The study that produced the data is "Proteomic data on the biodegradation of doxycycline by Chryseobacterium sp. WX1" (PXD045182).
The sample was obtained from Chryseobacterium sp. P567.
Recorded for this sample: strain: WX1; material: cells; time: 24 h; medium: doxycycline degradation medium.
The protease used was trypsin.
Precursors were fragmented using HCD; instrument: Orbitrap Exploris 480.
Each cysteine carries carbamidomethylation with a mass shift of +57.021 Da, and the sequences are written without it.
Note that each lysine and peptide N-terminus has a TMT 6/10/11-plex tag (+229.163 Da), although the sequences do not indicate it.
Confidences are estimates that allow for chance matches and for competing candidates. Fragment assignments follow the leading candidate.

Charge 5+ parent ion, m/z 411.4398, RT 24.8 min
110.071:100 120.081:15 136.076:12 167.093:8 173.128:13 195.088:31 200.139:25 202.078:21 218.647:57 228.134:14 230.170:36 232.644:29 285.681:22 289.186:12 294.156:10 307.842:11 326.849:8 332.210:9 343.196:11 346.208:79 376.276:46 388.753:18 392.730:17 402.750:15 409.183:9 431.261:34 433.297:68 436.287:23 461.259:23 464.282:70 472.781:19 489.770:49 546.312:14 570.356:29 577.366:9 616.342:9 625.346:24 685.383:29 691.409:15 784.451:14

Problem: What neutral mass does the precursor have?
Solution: The neutral mass is 2052.163 Da, from (m/z − 1.00728) × 5.

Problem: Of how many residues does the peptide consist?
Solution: The peptide has 15 residues.

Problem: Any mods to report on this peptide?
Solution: The answer is no.

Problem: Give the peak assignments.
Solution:
* 110.071 = immonium H
* 167.093 = internal-GH-CO
* 195.088 = internal-GH
* 200.139 = internal-LN-CO
* 228.134 = internal-LN
* 230.170 = tag ion
* 232.644 = b2^2
* 285.681 = y3^2
* 289.186 = b3^2
* 294.156 = internal-GHV
* 307.842 = y6^3
* 326.849 = y7^3
* 343.196 = y4^2
* 346.208 = b4^2
* 376.276 = y1
* 392.730 = y5^2
* 402.750 = b5^2
* 409.183 = internal-GHVD
* 431.261 = b6^2
* 433.297 = y2
* 436.287 = a2
* 461.259 = y6^2
* 464.282 = b2
* 472.781 = b7-H2O^2
* 489.770 = y7^2
* 546.312 = y8^2
* 570.356 = y3
* 577.366 = b3
* 616.342 = y10-H2O^2
* 625.346 = y10^2
* 685.383 = y4
* 691.409 = b4
* 784.451 = y5

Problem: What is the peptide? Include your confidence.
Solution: PHLNIGTIGHVDHGK [0.99]

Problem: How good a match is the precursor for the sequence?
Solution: Referenced to the computed m/z of 411.4400, the error is -0.4 ppm.

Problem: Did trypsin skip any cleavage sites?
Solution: No site was missed.

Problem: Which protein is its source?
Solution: Elongation factor Tu (tuf, A0A1Z3W546, Chryseobacterium indologenes), residues 11 to 25 (shared; other genes: 1).